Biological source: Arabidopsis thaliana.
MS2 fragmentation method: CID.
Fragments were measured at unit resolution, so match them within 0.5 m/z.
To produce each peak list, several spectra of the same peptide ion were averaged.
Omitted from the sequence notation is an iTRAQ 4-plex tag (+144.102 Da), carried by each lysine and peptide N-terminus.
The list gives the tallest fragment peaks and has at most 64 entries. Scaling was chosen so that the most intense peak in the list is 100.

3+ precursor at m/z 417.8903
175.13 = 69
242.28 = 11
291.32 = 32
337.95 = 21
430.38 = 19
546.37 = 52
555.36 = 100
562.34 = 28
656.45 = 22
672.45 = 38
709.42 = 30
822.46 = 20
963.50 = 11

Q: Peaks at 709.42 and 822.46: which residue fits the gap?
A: Gap: 113.04 | Match: leucine or isoleucine (L/I) | Residue mass: 113.08

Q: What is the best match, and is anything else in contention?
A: ERIEQYNR 0.99

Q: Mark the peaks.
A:
m/z 175.13: y1
m/z 672.45: b4
m/z 709.42: y5
m/z 822.46: y6
m/z 430.38: b2
m/z 963.50: b6

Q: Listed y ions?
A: y1, y5 and y6.

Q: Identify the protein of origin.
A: ATP synthase subunit alpha, chloroplastic (atpA, P56757), residues 15 to 22.

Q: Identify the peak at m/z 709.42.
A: m/z 709.42 corresponds to y5, i.e. the last 5 residues (EQYNR), charge 1+.